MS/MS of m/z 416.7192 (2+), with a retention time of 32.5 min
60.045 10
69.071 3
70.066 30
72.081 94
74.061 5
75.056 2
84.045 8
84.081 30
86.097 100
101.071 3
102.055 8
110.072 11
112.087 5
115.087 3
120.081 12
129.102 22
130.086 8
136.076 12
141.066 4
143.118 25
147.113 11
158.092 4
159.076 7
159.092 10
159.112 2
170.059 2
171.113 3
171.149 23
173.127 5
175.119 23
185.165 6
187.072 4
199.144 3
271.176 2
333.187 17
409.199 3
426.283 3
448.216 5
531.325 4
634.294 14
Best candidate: VVWDGTR
Match confidence: high, 95%
Modified residues: none
Theoretical neutral mass: 831.4239 Da
Intensity explained: 37%
Backbone bonds with an ion: 4 of 6
Observed mass: 831.424 Da
Order not shown by the fragments: G5-T6
Fragment assignments: 72.081 = imm V; 74.061 = imm T; 112.087 = imm R-NH3; 158.092 = y1-NH3; 159.092 = imm W; 171.149 = a2; 175.119 = y1; 199.144 = b2; 333.187 = y3; 448.216 = y4; 634.294 = y5

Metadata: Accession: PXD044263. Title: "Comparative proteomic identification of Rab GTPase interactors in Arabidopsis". The sample was prepared from Arabidopsis thaliana. The sample: strain: Col-0; material: roots; treatment: naphthyl acetic acid; dose: 5 µM; time: 3 days after treatment (17 days growth); medium: 0.3x Murashige and Skoog, 1% sucrose, liquid; extract: anti-GFP co-immunoprecipitation of crosslinked microsomes. Enzyme: trypsin. Measured on Q Exactive.